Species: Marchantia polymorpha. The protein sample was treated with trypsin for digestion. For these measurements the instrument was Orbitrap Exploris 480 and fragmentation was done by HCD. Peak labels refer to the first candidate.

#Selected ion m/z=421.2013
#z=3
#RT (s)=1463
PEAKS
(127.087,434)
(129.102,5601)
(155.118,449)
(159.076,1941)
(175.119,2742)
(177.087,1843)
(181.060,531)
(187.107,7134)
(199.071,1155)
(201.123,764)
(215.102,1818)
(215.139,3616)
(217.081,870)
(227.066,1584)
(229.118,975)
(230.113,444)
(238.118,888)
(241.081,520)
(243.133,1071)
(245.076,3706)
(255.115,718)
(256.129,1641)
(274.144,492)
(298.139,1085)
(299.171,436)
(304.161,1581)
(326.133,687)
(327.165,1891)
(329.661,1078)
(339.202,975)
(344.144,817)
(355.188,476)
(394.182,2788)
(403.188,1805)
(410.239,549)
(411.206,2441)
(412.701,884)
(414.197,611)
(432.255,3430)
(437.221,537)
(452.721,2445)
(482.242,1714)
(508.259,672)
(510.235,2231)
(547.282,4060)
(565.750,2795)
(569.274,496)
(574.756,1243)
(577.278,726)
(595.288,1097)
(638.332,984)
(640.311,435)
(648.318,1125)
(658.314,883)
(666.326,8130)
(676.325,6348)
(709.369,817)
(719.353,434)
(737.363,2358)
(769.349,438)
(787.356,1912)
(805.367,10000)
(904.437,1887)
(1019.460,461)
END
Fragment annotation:
m/z 175.119: y1
m/z 304.161: y2
m/z 432.255: y3
m/z 547.282: y4
m/z 274.144: y4 2+
m/z 676.325: y5
m/z 805.367: y6
m/z 403.188: y6 2+
m/z 904.437: y7
m/z 452.721: y7 2+
m/z 1019.460: y8
m/z 510.235: y8 2+
m/z 574.756: y9 2+
m/z 243.133: b2
m/z 658.314: y5-H2O
m/z 329.661: y5-H2O 2+
m/z 787.356: y6-H2O
m/z 394.182: y6-H2O 2+
m/z 565.750: y9-H2O 2+
m/z 215.139: a2
m/z 187.107: int. DV-CO
m/z 201.123: int. VE-CO
m/z 215.102: int. DV
m/z 217.081: int. ED-CO
m/z 227.066: int. ED-H2O
m/z 229.118: int. VE
m/z 245.076: int. ED
m/z 326.133: int. EDV-H2O
m/z 344.144: int. EDV
Interpretation: IEDVEEDKER, firm
Modified residues: none | Molecular formula: C51H84N14O23 | Calculated monoisotopic mass: 1260.5834 Da | Bonds covered: 9 of 9 | Precursor neutral mass: 1260.582 Da | Stretches of unproven order: none